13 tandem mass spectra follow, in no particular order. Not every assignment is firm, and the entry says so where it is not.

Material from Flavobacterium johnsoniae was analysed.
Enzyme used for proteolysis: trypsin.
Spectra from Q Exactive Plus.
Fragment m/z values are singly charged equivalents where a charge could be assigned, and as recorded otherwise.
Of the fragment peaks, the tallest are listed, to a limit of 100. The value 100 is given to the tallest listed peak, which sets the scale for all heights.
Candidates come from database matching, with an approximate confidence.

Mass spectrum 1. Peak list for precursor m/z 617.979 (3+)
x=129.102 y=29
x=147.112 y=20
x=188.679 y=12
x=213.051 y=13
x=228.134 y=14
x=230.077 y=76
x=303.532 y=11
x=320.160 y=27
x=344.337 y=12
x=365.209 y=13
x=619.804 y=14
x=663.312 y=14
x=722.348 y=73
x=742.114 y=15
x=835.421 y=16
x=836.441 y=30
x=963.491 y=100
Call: DNLTAFVQGAIS(+27.99)QQGFK
Estimated confidence: very weak
Fragment matches:
- y1-18, 129.102
- y1, 147.112
- b2-17, 213.051
- internal NL, 228.134
- b2, 230.077
- internal TAF, 320.160
- y6, 722.348
- y7, 835.421
- y9, 963.491

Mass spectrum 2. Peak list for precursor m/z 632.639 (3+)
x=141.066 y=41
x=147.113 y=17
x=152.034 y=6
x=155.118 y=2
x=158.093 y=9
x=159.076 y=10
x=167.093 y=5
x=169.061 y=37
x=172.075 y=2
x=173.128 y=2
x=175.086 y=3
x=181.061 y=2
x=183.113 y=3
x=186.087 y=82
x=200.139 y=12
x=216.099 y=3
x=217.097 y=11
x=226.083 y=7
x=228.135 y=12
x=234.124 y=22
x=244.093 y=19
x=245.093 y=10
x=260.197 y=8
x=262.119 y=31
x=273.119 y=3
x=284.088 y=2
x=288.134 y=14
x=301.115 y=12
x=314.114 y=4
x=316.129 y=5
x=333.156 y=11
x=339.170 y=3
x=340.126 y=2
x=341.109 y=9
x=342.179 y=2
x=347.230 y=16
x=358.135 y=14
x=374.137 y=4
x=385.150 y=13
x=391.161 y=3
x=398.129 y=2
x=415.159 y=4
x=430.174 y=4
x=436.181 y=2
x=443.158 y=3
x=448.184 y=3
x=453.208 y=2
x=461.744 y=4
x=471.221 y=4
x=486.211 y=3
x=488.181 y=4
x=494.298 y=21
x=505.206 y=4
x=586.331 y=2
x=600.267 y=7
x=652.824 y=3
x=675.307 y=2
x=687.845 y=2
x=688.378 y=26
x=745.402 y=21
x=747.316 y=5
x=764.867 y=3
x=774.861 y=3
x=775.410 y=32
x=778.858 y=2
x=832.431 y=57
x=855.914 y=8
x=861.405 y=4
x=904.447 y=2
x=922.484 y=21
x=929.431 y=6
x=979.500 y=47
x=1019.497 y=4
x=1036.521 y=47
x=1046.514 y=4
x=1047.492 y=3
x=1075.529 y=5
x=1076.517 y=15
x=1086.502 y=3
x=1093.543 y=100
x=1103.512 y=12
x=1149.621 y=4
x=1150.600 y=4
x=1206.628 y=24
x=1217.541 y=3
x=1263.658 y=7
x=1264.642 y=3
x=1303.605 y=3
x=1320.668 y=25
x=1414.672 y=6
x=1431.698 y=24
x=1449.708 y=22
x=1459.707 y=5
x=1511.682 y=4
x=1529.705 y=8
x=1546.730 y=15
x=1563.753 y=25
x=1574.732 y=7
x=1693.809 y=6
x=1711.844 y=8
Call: ANFNENINFSGH(+57.02)FSLK
Estimated confidence: moderate
Fragment matches:
- y1, 147.113
- a2, 158.093
- b2-17, 169.061
- b2, 186.087
- internal NI-28, 200.139
- internal NE-28, 216.099
- internal NE-18, 226.083
- internal NI, 228.135
- internal NF-28, 234.124
- internal NE, 244.093
- y2, 260.197
- internal NF, 262.119
- b3-17, 316.129
- b3, 333.156
- internal NEN-18, 340.126
- internal NIN, 342.179
- y3, 347.230
- internal NEN, 358.135
- internal FNE, 391.161
- b4-17, 430.174
- internal NENI, 471.221
- internal FSGH(+57.02), 486.211
- y4, 494.298
- internal NFNE, 505.206
- y5, 688.378
- y6, 745.402
- y7, 832.431
- y14(2+), 855.914
- y8, 979.500
- y9-18, 1075.529
- y9-17, 1076.517
- y9, 1093.543
- y10, 1206.628
- y11, 1320.668
- y12-18, 1431.698
- y12, 1449.708
- y13-17, 1546.730
- y13, 1563.753
- y14-17, 1693.809

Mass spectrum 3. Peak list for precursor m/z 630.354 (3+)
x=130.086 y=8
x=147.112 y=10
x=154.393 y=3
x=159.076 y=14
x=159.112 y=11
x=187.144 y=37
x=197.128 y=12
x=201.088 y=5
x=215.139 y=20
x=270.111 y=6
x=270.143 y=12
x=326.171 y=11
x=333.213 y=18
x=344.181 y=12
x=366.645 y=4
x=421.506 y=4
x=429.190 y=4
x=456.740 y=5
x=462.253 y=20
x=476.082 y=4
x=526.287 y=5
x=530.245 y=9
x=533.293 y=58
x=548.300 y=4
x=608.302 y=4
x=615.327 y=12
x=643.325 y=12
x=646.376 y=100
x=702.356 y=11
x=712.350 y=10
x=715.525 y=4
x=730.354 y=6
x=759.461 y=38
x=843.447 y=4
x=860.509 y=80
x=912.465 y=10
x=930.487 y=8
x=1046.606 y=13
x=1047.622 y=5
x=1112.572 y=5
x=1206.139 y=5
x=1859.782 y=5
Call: LTEIE(+57.02)SLSVTLLAESVK
Estimated confidence: moderate
Fragment matches:
- y1-17, 130.086
- y1, 147.112
- a2, 187.144
- b2-18, 197.128
- internal AE, 201.088
- b2, 215.139
- b3-18, 326.171
- y3, 333.213
- b3, 344.181
- y4, 462.253
- internal TEIE(+57.02), 530.245
- y5, 533.293
- b5, 643.325
- y6, 646.376
- b6-18, 712.350
- b6, 730.354
- y7, 759.461
- b7, 843.447
- y8, 860.509
- b8-18, 912.465
- y10, 1046.606
- b10-18, 1112.572

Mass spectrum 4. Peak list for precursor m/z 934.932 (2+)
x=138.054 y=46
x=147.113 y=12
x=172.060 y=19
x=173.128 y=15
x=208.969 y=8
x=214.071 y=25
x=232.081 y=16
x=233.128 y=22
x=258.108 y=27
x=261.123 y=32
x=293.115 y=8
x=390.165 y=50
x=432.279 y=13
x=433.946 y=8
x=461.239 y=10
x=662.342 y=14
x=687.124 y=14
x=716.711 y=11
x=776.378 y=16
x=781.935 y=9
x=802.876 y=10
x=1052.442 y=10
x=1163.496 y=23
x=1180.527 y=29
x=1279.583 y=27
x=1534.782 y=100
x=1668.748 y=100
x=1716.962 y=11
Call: SLPYEVQEM(+15.99)NN(+0.98)DATLK
Estimated confidence: moderate
Not ruled out: SLPYEVQEM(+15.99)N(+0.98)NDATLK, very weak
Positional isomers that this scan does not fully resolve.
Fragment matches (top candidate):
- y1, 147.113
- a2, 173.128
- internal PYE, 390.165
- y4, 432.279
- b4, 461.239
- y6, 662.342
- y7, 776.378
- y9, 1052.442
- y10-17, 1163.496
- y10, 1180.527
- y11, 1279.583
- y14, 1668.748

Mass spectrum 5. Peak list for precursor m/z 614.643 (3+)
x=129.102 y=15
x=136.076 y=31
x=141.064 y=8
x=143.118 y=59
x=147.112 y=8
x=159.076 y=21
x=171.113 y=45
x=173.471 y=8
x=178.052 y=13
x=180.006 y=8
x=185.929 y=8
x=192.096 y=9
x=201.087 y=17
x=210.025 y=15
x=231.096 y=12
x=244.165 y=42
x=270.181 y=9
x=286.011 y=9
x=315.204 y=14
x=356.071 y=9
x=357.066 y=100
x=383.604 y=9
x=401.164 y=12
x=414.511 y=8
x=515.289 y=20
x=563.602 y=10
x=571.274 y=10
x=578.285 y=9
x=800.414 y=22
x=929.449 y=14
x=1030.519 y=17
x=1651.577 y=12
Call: AVVAEEAAATEE(+57.02)VEAAPK
Estimated confidence: moderate
Fragment matches:
- y1-18, 129.102
- a2, 143.118
- y1, 147.112
- b2, 171.113
- internal AE, 201.087
- internal TE, 231.096
- y2, 244.165
- b3, 270.181
- y3, 315.204
- internal AEEA, 401.164
- y11-17(2+), 578.285
- y7, 800.414
- y8, 929.449

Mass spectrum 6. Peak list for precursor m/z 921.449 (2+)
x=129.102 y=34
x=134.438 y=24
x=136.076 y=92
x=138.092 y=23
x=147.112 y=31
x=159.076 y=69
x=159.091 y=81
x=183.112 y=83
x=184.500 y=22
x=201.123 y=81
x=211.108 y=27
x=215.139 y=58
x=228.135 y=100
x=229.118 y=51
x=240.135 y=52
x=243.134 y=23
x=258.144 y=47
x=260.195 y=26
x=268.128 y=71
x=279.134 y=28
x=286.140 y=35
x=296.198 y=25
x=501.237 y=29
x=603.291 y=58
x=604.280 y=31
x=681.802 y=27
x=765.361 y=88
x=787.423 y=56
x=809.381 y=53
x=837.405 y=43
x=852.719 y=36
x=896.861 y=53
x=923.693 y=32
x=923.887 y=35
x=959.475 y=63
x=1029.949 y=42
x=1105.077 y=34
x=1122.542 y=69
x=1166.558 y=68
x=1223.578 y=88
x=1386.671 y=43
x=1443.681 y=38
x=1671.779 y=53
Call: EVINYTYD(+57.02)ADNNIIK
Estimated confidence: moderate
Fragment matches:
- y1-18, 129.102
- imm. Y, 136.076
- y1, 147.112
- a2, 201.123
- b2-18, 211.108
- b2, 229.118
- y2, 260.195
- y10-18(2+), 603.291
- y7, 787.423
- y8, 959.475
- y9, 1122.542
- y10, 1223.578
- y11, 1386.671

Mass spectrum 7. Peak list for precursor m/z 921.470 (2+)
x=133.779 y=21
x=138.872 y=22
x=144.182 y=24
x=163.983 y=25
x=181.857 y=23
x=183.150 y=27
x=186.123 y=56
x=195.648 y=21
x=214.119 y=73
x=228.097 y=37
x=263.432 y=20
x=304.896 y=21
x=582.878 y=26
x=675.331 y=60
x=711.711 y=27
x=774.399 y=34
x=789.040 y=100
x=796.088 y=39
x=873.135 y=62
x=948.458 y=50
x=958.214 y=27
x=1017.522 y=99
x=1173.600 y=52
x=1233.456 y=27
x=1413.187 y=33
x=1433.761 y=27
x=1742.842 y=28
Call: NVLGGNNGVGSVVGDLD(+57.02)AK
Estimated confidence: very weak
Not ruled out: NVLGGNNGVGSVVGD(+57.02)LDAK, very weak
Positional isomers that this scan does not fully resolve.
Fragment matches (top candidate):
- a2, 186.123
- b2, 214.119
- y6, 675.331
- y7, 774.399
- y10, 1017.522

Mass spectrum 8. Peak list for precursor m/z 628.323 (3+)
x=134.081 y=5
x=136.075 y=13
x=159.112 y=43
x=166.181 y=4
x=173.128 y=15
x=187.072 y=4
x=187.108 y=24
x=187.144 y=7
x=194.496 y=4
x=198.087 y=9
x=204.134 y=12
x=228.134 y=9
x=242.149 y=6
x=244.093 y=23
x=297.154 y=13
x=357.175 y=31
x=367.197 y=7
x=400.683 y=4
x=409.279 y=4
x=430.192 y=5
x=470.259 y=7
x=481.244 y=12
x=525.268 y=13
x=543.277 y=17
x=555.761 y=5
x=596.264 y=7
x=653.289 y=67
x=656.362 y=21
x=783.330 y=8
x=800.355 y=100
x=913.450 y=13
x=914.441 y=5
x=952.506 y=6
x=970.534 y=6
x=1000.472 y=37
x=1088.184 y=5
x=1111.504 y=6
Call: no confident match

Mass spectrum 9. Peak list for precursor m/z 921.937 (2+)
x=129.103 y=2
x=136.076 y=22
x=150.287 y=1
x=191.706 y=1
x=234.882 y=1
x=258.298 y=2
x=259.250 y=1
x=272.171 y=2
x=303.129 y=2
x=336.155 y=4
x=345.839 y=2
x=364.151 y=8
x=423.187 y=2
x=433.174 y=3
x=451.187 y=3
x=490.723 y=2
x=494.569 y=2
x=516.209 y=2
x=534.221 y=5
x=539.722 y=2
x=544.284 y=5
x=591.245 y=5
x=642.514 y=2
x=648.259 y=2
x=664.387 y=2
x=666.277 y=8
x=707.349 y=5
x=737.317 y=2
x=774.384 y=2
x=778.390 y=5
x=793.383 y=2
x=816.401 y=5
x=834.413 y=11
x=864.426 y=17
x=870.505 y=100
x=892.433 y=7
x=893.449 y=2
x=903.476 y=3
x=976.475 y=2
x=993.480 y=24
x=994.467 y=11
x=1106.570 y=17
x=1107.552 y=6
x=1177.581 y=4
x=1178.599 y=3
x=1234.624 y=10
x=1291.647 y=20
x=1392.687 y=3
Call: (+27.99)-TAYSTGGAITNAYTNGPR
Estimated confidence: moderate
Not ruled out: TAYS(+27.99)TGGAITNAYTNGPR, very weak; T(+27.99)AYSTGGAITNAYTNGPR, very weak
Positional isomers that this scan does not fully resolve.
Fragment matches (top candidate):
- imm. Y, 136.076
- y2, 272.171
- internal STGG, 303.129
- a3, 336.155
- b3, 364.151
- a4, 423.187
- b4-18, 433.174
- b4, 451.187
- b5-18, 534.221
- y5, 544.284
- b6-18, 591.245
- b7-18, 648.259
- b7, 666.277
- y6, 707.349
- b8, 737.317
- y7, 778.390
- y8, 892.433
- y9, 993.480
- y10, 1106.570
- y12, 1234.624
- y13, 1291.647
- y14, 1392.687

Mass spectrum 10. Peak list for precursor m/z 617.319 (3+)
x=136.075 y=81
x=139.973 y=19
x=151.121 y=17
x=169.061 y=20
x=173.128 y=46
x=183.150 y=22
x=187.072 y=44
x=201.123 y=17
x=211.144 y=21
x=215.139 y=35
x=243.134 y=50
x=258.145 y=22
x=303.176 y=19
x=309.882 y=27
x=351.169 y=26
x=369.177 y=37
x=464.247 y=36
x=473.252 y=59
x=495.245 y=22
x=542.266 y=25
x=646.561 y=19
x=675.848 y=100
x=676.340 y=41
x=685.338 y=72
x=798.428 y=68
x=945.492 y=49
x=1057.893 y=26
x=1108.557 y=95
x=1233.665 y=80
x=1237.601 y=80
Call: EGLSILEYFISTH(+57.02)GAR
Estimated confidence: moderate
Fragment matches:
- imm. Y, 136.075
- b2-18, 169.061
- internal LS-28, 173.128
- b2, 187.072
- internal LS, 201.123
- internal LE-28, 215.139
- internal LE, 243.134
- internal GLS, 258.145
- y3, 303.176
- b4-18, 369.177
- y8-18(2+), 464.247
- y8(2+), 473.252
- y11(2+), 675.848
- y6, 685.338
- y7, 798.428
- y8, 945.492
- y9, 1108.557
- y10, 1237.601

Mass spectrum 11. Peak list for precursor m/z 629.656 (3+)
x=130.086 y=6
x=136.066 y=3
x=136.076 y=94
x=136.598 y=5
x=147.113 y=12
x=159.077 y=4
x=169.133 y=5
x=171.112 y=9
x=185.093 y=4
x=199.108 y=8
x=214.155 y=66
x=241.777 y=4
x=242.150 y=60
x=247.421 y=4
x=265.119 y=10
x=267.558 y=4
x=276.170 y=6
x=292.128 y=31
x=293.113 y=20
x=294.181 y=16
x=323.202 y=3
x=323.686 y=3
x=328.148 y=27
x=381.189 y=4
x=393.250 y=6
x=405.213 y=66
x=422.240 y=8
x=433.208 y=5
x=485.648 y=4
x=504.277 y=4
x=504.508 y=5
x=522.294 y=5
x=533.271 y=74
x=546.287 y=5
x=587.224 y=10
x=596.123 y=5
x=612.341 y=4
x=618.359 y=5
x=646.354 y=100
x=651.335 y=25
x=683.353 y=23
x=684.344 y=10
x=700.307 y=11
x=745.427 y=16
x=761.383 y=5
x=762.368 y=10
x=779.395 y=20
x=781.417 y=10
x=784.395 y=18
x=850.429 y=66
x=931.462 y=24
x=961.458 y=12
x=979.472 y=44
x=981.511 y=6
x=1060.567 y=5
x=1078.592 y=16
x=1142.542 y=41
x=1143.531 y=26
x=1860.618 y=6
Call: (+57.02)-AIYQIVYEAQEEVFK
Estimated confidence: moderate
Fragment matches:
- y1-17, 130.086
- imm. Y, 136.076
- y1, 147.113
- a2, 214.155
- b2, 242.150
- internal YE-28, 265.119
- y2-18, 276.170
- internal YQ, 292.128
- internal YE, 293.113
- y2, 294.181
- y3, 393.250
- b3, 405.213
- y4-18, 504.277
- y4, 522.294
- b4, 533.271
- a5, 618.359
- b5, 646.354
- y5, 651.335
- b6, 745.427
- y6-18, 761.383
- y6-17, 762.368
- y6, 779.395
- y7, 850.429
- y8-18, 961.458
- y8, 979.472
- y9, 1142.542

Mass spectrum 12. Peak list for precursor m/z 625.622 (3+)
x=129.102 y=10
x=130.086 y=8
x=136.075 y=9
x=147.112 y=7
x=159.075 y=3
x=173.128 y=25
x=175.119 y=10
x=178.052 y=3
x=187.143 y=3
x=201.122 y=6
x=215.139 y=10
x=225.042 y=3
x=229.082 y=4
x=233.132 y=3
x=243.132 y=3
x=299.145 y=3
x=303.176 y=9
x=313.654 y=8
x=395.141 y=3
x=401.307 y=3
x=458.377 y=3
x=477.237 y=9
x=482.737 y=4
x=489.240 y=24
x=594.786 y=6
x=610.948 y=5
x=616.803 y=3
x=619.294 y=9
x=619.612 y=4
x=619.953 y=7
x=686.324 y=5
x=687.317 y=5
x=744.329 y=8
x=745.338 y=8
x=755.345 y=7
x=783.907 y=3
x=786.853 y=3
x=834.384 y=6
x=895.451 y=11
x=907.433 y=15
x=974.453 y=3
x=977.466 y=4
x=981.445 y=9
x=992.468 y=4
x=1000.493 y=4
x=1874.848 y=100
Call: (+27.99)-NRPFGSFGTQEHADAGR
Estimated confidence: moderate
Fragment matches:
- y1, 175.119
- b2, 299.145
- y3, 303.176
- y6(2+), 313.654
- y5, 489.240
- precursor-18(3+), 619.612
- precursor-17(3+), 619.953
- b6, 687.317
- y7, 755.345
- b14(2+), 786.853
- b7, 834.384
- b9-18, 974.453
- b9, 992.468
- precursor, 1874.848

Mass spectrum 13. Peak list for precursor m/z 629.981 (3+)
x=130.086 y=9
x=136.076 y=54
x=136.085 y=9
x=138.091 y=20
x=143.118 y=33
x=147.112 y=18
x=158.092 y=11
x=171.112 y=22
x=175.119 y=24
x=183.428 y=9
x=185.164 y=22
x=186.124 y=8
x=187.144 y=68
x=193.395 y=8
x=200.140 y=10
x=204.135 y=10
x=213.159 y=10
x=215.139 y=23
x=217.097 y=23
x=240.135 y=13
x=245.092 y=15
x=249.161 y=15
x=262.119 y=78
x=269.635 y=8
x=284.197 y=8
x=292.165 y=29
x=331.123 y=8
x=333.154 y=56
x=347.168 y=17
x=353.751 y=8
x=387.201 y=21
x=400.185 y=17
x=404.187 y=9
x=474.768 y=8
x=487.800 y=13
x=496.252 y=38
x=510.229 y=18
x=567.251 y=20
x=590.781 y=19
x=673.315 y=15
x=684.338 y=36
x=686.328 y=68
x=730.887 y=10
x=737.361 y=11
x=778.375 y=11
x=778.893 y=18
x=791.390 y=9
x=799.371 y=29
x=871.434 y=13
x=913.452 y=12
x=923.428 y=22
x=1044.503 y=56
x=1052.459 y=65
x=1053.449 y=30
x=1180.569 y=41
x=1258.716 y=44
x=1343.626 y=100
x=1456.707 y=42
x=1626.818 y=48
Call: FNAVIYKEE(+57.02)NLYGDR
Estimated confidence: moderate
Not ruled out: FNAVIYKEENLYGD(+57.02)R, very weak
Positional isomers that this scan does not fully resolve.
Fragment matches (top candidate):
- imm. Y, 136.076
- internal AV-28, 143.118
- y1-17, 158.092
- internal AV, 171.112
- y1, 175.119
- internal VI-28, 185.164
- internal VI, 213.159
- b2-17, 245.092
- b2, 262.119
- internal AVI, 284.197
- internal YK, 292.165
- b3, 333.154
- y3, 347.168
- y4, 510.229
- y9(2+), 590.781
- y6, 737.361
- b13-17(2+), 791.390
- y7, 923.428
- y8, 1052.459
- y9, 1180.569
- y10, 1343.626
- y11, 1456.707
- y13, 1626.818